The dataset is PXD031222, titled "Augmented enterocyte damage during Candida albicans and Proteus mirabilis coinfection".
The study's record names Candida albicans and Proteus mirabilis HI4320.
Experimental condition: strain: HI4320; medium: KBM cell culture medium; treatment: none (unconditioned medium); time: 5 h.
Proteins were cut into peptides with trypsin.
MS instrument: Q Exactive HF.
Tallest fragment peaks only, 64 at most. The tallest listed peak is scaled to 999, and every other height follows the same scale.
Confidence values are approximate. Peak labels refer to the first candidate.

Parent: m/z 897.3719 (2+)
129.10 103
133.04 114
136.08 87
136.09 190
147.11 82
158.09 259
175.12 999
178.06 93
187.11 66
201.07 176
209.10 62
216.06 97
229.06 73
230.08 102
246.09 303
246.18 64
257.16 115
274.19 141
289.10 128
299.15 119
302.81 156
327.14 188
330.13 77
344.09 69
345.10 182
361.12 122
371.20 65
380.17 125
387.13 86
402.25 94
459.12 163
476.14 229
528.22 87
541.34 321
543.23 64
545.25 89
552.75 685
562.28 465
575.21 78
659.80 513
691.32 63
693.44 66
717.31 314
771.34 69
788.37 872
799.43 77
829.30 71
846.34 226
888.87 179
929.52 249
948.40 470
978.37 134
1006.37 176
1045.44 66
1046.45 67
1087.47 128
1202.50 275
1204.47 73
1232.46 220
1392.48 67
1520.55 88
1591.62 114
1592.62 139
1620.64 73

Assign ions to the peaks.
175.12 = y1, 788.37 = y6, 552.75 = y8²⁺, 659.80 = y10²⁺, 948.40 = y7, 562.28 = y4, 717.31 = y11²⁺, 246.09 = b2, 1202.50 = y9-NH3, 158.09 = y1-NH3, 476.14 = b4, 846.34 = b7, 1232.46 = b10, 345.10 = int(NDD), 888.87 = precursor-NH3²⁺, 1006.37 = b8, 459.12 = b4-NH3, 274.19 = y2, 978.37 = a8, 1087.47 = y8-NH3, 289.10 = int(C(+57.02)Q), 361.12 = b3, 257.16 = y2-NH3, 133.04 = imm(C(cam)), 230.08 = int(ND), 402.25 = y3, 545.25 = y4-NH3, 1520.55 = b12, 387.13 = int(C(+57.02)PE), 575.21 = b5, 330.13 = int(DDV), 229.06 = b2-NH3, 1204.47 = a10, 829.30 = b7-NH3, 344.09 = b3-NH3, 771.34 = y6-NH3, 1392.48 = b11, 371.20 = int(VDR), 543.23 = int(RC(+57.02)PE), 691.32 = y5

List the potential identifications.
MNDDVDRC(+57.02)PEC(+57.02)QVR 99%

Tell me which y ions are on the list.
y1, y2, y3, y4, y5, y6, y7, y8, y10 and y11.

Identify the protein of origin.
DUF4291 domain-containing protein (PMI2933, B4EZN5, Proteus mirabilis), residues 1 to 14.